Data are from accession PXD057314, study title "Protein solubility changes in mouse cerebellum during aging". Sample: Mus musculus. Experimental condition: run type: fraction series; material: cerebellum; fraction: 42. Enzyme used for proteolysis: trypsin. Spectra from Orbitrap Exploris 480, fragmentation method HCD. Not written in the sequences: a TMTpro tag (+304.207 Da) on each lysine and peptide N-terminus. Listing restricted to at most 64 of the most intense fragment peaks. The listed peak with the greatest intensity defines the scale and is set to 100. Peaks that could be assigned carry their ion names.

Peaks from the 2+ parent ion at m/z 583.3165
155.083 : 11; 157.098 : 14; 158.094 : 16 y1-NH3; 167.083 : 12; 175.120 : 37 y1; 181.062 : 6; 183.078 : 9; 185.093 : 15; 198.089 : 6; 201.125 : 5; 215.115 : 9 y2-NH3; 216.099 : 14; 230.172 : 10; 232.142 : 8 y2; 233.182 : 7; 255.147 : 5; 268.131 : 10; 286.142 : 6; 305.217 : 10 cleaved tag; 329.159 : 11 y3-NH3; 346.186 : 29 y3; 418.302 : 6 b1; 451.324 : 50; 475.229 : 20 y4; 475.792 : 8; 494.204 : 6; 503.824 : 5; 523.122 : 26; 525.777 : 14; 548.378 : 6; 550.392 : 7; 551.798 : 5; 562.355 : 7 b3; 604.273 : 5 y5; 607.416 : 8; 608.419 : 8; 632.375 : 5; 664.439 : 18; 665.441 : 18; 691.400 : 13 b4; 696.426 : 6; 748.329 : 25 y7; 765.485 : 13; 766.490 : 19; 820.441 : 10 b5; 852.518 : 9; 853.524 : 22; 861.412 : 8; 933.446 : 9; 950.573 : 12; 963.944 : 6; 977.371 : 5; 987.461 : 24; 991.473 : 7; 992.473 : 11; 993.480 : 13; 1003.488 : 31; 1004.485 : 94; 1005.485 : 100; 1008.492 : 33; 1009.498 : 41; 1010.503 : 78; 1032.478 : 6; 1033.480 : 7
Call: LGSEENGR
Estimated probability: 99%
Alternatives: none found
Molecular formula: C41[13C]7H81N13[15N]2O18
Share of listed intensity explained: 19%
Backbone bonds with an ion: 6 of 7
Protein match: Protocadherin gamma-C5 (Pcdhgc5, Q91XW9)
Residues: 66-73
Taxon: Mus musculus
Measured neutral mass: 1164.618 Da
Order taken from the database: G2-S3